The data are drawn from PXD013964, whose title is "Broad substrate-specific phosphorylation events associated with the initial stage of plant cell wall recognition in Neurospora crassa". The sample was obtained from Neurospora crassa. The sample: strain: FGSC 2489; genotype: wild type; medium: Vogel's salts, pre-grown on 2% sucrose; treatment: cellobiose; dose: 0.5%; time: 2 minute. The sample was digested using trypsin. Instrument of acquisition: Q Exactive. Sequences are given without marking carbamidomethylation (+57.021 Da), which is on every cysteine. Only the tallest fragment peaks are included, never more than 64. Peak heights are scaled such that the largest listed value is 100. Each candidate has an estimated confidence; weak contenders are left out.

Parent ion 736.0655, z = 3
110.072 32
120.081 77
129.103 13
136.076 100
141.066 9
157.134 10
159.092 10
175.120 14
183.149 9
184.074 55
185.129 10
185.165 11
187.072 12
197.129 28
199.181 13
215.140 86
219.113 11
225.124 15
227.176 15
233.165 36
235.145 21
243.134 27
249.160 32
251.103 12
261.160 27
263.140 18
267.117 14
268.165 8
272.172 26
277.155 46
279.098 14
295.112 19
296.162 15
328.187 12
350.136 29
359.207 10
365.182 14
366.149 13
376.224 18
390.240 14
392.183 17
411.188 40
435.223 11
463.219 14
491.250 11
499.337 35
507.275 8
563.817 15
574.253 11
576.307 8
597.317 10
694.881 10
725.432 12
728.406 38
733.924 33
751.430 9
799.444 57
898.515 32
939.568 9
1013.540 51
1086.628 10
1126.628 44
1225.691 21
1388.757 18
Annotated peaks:
mz,ion
175.120,y1
272.172,y2
499.337,y4
728.406,y7
799.444,y8
898.515,y9
1013.540,y10
507.275,y10++
1126.628,y11
563.817,y11++
1225.691,y12
1388.757,y13
694.881,y13++
751.430,y14++
243.134,b2
225.124,b2-H2O
296.162,b3-H2O
411.188,b4-H2O
574.253,b5-H2O
215.140,a2
157.134,internal LA-CO
185.129,internal LA
187.072,internal AD
197.129,internal VP
199.181,internal II-CO
227.176,internal II
235.145,internal YV-CO
249.160,internal YI-CO
251.103,internal DY-CO
263.140,internal YV
277.155,internal YI
279.098,internal DY
328.187,internal VID
350.136,internal ADY
376.224,internal IYV
390.240,internal YII
392.183,internal DYI
463.219,internal LADY
491.250,internal YVID
136.076,Imm-Y
Assignment: ELADYIIYVIDVAGGDKVPR, very high, 99%
Molecular formula: C101H160N24O31 | Theoretical neutral mass: 2205.1681 Da | Precursor mass error: +3.0 ppm | Explained intensity: 69% | Backbone bonds with an ion: 12 of 19 | From protein: Urease accessory protein ureG (NCU01511, Q1K5K4) | Measured neutral mass: 2205.175 Da